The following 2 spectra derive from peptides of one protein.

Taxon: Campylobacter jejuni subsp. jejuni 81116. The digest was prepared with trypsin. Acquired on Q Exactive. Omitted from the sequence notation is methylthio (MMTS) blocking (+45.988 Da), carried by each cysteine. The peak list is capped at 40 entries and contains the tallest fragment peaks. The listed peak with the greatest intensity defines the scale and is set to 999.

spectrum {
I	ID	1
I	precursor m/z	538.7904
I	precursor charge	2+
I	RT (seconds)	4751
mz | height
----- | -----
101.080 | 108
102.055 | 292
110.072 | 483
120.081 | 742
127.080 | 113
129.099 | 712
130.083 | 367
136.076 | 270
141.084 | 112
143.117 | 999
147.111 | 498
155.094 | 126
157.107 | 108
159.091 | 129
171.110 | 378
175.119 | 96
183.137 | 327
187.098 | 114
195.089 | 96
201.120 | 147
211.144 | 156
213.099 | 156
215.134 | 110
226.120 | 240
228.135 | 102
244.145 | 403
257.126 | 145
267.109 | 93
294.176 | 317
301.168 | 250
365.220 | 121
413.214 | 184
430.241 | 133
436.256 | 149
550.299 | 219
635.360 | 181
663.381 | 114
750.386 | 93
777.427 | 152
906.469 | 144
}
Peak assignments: 147.111: y1; 294.176: y2; 365.220: y3; 436.256: y4; 550.299: y5; 663.381: y6; 777.427: y7; 906.469: y8; 171.110: b2; 143.117: a2; 257.126: internal NAA; 413.214: internal NINA; 102.055: imm. E; 120.081: imm. F
Candidates:
1. GLENINAAFK - 99%

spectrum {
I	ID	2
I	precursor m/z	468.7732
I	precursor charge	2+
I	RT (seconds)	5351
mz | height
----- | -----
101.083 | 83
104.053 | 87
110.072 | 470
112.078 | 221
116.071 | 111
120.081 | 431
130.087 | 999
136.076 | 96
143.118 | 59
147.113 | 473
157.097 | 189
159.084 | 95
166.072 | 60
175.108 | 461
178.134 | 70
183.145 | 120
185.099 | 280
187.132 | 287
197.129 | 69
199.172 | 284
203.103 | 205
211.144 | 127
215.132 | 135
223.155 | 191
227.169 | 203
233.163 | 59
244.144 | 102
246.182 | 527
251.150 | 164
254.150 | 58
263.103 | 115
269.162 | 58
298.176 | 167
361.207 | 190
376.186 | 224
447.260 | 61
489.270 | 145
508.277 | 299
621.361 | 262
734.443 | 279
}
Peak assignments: 147.113: y1; 246.182: y2; 361.207: y3; 508.277: y4; 621.361: y5; 734.443: y6; 203.103: b2; 130.087: y1-17; 298.176: b3-18; 175.108: a2; 263.103: internal FD; 376.186: internal IFD; 489.270: internal LIFD; 120.081: imm. F
Candidates:
1. TTLIFDVK - 99%

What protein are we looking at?
Large ribosomal subunit protein bL25 (rplY, A8FKA0).

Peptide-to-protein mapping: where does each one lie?
GLENINAAFK (32-41), TTLIFDVK (53-60).

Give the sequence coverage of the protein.
A total of 18 of 178 residues (10%).